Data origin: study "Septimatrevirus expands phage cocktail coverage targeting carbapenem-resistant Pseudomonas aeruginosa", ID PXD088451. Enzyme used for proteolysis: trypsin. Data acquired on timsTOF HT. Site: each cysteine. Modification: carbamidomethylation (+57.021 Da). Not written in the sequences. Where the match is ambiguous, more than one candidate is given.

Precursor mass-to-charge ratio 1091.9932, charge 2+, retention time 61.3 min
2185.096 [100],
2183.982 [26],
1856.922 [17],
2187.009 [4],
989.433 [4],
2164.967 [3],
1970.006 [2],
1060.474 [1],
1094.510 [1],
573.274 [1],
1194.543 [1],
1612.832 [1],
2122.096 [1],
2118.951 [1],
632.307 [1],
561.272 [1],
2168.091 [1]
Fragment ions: {"989.433": "y9", "1060.474": "y10", "1194.543": "b12", "632.307": "b7", "561.272": "b6"}
Sequence: AAAM[+15.9949]TVANETFAPEGGDMDIR - 0.60; anything else - 0.40